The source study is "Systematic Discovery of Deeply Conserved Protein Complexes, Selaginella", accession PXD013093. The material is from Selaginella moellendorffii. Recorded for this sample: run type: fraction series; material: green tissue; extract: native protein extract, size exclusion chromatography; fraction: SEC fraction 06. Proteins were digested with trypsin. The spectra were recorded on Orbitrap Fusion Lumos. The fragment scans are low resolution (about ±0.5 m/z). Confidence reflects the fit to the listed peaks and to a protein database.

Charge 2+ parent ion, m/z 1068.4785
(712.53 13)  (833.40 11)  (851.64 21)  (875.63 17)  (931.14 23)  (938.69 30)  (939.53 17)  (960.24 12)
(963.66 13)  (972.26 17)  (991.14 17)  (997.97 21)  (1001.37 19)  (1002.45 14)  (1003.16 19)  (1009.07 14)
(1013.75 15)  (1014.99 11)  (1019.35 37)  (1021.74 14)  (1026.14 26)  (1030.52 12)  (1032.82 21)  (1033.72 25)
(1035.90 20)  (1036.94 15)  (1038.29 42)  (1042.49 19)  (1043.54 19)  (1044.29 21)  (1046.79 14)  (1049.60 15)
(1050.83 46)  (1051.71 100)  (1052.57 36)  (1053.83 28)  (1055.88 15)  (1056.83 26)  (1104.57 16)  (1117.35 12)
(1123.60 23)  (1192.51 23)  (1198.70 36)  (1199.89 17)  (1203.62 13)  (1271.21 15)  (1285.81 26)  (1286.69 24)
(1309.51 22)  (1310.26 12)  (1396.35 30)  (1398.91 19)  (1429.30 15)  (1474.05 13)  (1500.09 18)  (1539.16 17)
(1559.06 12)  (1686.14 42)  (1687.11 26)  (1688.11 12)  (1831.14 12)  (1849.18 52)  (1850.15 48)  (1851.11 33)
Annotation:
1198.70  y11
938.69  b9
1398.91  b13
1686.14  b16 +TGE
1849.18  b17 +Y
1831.14  b17-H2O
851.64  y8 or b8
1285.81  y12 or b12
939.53  b9 M+1
1199.89  y11 M+1
1687.11  b16 M+1
1850.15  b17 M+1
Best candidate: YLGPFSGESPSYLTGEYPGD
Confidence in the match: 0.40